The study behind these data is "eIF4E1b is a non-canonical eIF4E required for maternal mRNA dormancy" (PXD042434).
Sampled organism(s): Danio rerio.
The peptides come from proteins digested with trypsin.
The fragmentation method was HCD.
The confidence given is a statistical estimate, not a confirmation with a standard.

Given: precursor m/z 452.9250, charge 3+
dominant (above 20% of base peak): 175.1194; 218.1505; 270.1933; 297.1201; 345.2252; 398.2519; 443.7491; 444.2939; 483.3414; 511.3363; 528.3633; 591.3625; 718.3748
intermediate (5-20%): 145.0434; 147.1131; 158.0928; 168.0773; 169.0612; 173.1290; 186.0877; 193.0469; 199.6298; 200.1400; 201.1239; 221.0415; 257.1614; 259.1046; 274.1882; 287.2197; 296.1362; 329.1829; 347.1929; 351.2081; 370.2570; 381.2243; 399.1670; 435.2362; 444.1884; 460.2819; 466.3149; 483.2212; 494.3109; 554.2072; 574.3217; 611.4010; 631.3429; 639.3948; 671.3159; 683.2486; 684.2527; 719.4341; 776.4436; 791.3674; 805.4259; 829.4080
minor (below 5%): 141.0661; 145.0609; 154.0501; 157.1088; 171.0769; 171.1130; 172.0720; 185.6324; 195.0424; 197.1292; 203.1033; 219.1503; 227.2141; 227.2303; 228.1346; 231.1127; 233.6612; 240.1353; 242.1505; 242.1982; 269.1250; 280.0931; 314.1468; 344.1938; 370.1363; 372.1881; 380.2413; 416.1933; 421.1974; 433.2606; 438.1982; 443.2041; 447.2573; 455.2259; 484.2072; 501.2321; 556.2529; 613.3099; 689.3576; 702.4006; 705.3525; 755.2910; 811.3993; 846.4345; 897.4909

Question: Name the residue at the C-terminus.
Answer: K = lysine.

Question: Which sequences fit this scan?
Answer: RLQLQSGNIEAK - 99%

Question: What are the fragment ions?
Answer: 147.1131: y1, 199.6298: b3(2+), 200.1400: y2-H2O, 201.1239: y2-NH3, 218.1505: y2, 242.1982: a2, 259.1046: int. SGN, 270.1933: b2, 329.1829: y3-H2O, 347.1929: y3, 370.2570: a3, 372.1881: int. SGNI, 380.2413: b3-H2O, 381.2243: b3-NH3, 398.2519: b3, 460.2819: y4, 483.3414: a4, 494.3109: b4-NH3, 511.3363: b4, 574.3217: y5, 611.4010: a5, 631.3429: y6, 639.3948: b5, 718.3748: y7, 829.4080: y8-NH3, 846.4345: y8, 897.4909: b8
Likely co-fragmented peptide: QGQFVAVR/2 at m/z 452.76, with 175.1194: y1, 186.0877: b2, 274.1882: y2, 314.1468: b3, 345.2252: y3, 444.2939: y4, 591.3625: y5, 776.4436: y7